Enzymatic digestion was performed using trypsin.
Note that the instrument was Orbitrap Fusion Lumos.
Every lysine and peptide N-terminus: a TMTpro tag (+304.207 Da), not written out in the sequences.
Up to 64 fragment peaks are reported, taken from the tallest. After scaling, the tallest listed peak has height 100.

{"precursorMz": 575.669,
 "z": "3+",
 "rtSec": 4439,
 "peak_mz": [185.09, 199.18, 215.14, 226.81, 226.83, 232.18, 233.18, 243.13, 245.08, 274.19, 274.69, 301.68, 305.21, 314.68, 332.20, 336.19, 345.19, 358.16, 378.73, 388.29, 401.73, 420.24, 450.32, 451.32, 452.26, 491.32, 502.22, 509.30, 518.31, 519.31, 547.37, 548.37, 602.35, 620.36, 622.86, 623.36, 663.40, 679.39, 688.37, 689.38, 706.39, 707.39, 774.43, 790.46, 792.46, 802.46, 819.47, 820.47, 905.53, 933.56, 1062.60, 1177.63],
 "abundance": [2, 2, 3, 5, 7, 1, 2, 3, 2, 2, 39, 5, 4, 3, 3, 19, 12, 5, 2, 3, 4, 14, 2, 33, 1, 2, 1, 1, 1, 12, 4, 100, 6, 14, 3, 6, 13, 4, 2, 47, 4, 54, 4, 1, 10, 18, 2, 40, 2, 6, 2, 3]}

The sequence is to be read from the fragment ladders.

Precursor (3+) at m/z 575.669: neutral mass 1723.985 Da.

y series, C-terminal residue first, counted from water plus a proton (19.018):
y1 451.32: +432.30 = K(+304.21)
y2 548.37: +97.05 = P
y3 663.40: +115.03 = D
y5 905.53: +242.13 = tentatively E + L/I, order unknown
How far from the last y ion to MH+? 819.46 = a gap of unknown composition

b ions, from the N-terminus, starting at a proton (1.007):
b1 420.24: +419.23 = D with the terminal +304.21
b2 519.31: +99.07 = V
b3 620.36: +101.05 = T
b4 707.39: +87.03 = S
b5 820.47: +113.08 = L/I
b6 933.56: +113.09 = L/I
b7 1062.60: +129.04 = E
b8 1177.63: +115.03 = D
Mass difference, last b ion to MH+ minus H2O: 529.35 = tentatively K(+304.21) + P, order unknown

The assignment is DVTSLLEDPK, and calculation gives its mass as 1723.985 Da. The masses do not tell L from I, so that choice is not read from the ladders.

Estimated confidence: firm, 99%
Explained peaks:
  451.32 y1
  548.37 y2
  274.69 y2^2
  663.40 y3
  332.20 y3^2
  905.53 y5
  420.24 b1
  519.31 b2
  620.36 b3
  707.39 b4
  820.47 b5
  933.56 b6
  1062.60 b7
  1177.63 b8
  774.43 y4-H2O
  602.35 b3-H2O
  689.38 b4-H2O
  802.46 b5-H2O
  491.32 a2
  679.39 a4
  215.14 int LE-CO
  243.13 int LE
  245.08 int ED
  358.16 int LED
  305.21 tag ion